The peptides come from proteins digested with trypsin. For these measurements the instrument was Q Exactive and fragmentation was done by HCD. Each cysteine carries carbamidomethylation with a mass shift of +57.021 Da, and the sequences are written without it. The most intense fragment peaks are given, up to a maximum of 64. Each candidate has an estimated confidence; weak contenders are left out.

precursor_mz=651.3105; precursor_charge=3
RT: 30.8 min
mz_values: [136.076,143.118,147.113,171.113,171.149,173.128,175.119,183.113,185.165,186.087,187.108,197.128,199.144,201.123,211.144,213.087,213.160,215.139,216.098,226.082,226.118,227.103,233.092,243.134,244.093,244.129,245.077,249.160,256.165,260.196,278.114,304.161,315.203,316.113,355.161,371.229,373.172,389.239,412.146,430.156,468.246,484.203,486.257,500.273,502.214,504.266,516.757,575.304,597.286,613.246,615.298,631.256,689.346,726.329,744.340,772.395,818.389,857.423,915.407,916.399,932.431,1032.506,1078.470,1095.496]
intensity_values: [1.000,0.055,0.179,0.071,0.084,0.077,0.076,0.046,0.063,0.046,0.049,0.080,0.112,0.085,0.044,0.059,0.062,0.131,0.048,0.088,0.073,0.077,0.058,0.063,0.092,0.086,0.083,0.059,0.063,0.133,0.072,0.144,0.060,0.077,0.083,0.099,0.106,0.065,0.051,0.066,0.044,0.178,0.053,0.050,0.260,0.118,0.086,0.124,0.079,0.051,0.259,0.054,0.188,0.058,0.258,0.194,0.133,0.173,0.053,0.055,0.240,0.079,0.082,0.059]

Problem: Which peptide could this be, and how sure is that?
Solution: [+42.0106]-SDKEIEIYNENADEIK (secure)

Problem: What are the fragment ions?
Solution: 147.113 y1, 260.196 y2, 389.239 y3, 504.266 y4, 575.304 y5, 689.346 y6, 818.389 y7, 932.431 y8, 1095.496 y9, 245.077 b2, 373.172 b3, 502.214 b4, 615.298 b5, 744.340 b6, 857.423 b7, 371.229 y3-H2O, 486.257 y4-H2O, 915.407 y8-NH3, 1078.470 y9-NH3, 355.161 b3-H2O, 484.203 b4-H2O, 597.286 b5-H2O, 726.329 b6-H2O, 186.087 internal NA, 215.139 internal EI-CO, 216.098 internal NE-CO, 226.082 internal NE-H2O, 243.134 internal EI, 244.093 internal NE, 244.129 internal DK, 278.114 internal YN, 316.113 internal ADE, 430.156 internal ENAD, 500.273 internal KEIE, 136.076 imm(Y)

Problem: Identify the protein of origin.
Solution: Acyl-CoA thioester hydrolase, YbgC/YbaW family (RIL182_03092, C7GEY4), residues 2 to 17.

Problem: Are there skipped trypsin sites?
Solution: 1, located after K3.